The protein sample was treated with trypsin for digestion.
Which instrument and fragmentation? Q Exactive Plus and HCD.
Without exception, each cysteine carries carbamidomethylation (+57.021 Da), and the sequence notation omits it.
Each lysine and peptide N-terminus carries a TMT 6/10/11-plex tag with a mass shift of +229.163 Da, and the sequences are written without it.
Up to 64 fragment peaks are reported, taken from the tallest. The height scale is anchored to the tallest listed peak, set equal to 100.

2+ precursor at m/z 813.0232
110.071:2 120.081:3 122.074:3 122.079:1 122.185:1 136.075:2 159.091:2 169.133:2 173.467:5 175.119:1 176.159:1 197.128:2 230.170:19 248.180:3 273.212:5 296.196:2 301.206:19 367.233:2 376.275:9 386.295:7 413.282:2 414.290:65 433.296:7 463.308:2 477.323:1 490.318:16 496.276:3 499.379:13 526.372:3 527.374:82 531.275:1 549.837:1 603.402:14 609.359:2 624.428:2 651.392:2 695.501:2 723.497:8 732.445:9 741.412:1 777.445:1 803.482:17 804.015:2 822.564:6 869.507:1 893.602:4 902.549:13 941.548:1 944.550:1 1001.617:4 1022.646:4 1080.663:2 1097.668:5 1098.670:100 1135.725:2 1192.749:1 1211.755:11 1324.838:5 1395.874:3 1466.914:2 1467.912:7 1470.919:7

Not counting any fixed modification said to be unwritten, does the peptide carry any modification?
The answer is no.

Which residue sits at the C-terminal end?
Lysine (K)

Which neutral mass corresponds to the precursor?
Mass (neutral) 1624.032 Da, computed as (m/z − 1.00728) × 2.

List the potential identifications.
ALIPVVAELGGK
Probability correct: 0.99

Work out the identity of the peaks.
376.275	y1 +K
433.296	y2 +G
490.318	y3 +G
603.402	y4 +L
732.445	y5 +E
803.482	y6 +A
902.549	y7 +V
1001.617	y8 +V
1098.670	y9 +P
549.837	y9^2+
1211.755	y10 +I
1324.838	y11 +L
301.206	b1 +A
414.290	b2 +L
527.374	b3 +I
624.428	b4 +P
723.497	b5 +V
822.564	b6 +V
893.602	b7 +A
1022.646	b8 +E
1135.725	b9 +L
1192.749	b10 +G
1080.663	y9-H2O
273.212	a1
386.295	a2
499.379	a3
695.501	a5
804.015	parent-H2O^2+
169.133	int PV-CO
197.128	int PV
296.196	int PVV
367.233	int PVVA
496.276	int PVVAE
609.359	int PVVAEL
230.170	whole tag

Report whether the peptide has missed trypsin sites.
No missed cleavages.